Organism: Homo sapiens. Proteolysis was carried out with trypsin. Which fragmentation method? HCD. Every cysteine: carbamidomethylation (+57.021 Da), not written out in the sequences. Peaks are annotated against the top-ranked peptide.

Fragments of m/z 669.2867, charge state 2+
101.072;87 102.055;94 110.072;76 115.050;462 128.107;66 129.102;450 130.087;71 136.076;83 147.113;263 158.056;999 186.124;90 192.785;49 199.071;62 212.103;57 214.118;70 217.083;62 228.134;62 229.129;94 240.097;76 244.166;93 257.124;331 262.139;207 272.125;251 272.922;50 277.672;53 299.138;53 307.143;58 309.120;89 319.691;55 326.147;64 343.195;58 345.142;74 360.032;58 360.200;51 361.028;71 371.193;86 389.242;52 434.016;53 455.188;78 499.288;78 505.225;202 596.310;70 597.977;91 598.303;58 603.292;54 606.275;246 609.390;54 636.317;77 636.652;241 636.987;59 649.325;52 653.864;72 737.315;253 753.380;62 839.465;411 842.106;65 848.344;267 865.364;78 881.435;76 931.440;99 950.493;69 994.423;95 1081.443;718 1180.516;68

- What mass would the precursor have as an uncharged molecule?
  The expression (m/z − 1.00728) × 2 evaluates to 1336.559 Da.

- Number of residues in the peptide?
  Residue count: 11.

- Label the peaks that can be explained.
  101.072 = immonium Q; 102.055 = immonium E; 129.102 = y1-H2O; 130.087 = y1-NH3; 147.113 = y1; 158.056 = b1; 199.071 = SE-H2O internal; 217.083 = SE internal; 229.129 = a2; 240.097 = b2-NH3; 257.124 = b2; 262.139 = y2; 326.147 = b3-H2O; 345.142 = SEQ internal; 455.188 = b4-H2O; 505.225 = y4; 606.275 = y5; 737.315 = y6; 848.344 = y7-NH3; 865.364 = y7; 994.423 = y8; 1081.443 = y9; 1180.516 = y10

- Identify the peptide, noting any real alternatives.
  {"[Carbamyl]-NVSEQMTNEDK": "99%"}